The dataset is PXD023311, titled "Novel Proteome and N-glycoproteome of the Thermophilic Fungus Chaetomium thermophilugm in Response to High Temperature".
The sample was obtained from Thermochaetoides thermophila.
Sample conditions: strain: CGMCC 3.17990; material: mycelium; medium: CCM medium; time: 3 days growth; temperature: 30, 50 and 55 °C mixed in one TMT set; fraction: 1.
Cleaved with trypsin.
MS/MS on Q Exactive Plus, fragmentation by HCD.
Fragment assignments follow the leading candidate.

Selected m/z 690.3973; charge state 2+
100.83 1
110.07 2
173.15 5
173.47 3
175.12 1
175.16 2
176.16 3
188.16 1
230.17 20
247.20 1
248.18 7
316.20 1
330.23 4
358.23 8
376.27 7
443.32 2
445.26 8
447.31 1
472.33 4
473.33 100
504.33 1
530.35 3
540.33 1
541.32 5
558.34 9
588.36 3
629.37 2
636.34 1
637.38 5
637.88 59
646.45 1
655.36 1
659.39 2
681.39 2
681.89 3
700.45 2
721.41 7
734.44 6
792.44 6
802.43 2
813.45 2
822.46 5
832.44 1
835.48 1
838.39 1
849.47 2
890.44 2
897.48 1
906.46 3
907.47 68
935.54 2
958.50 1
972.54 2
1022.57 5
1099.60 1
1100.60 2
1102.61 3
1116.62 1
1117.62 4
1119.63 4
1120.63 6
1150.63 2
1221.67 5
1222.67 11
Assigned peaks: 230.17 = tag ion, 330.23 = a(1), 358.23 = b(1), 376.27 = y(1), 445.26 = b(2), 473.33 = y(2), 530.35 = a(3), 540.33 = b(3)-H2O, 541.32 = b(3)-NH3, 558.34 = b(3), 588.36 = y(3), 659.39 = y(4), 681.39 = precursor-H2O^2, 681.89 = precursor-H2O^2 M+1, 721.41 = b(4), 792.44 = b(5), 822.46 = y(5), 890.44 = b(6)-NH3, 907.47 = b(6), 935.54 = y(6), 1022.57 = y(7)
Putative peptide: [TMT6plex]-QSIYADPK[TMT6plex]
Probability correct: 99%
Modifications: a TMT 6/10/11-plex tag on the N-terminus and a TMT 6/10/11-plex tag on K8
Elemental formula: C57[13C]8H104N12[15N]2O18
Error: -4.5 ppm
Bond coverage: 7 of 7
Protein match: Homoserine o-acetyltransferase-like protein (CTHT_0038000, G0S892)
Position in protein: 212-219
Species: Chaetomium thermophilum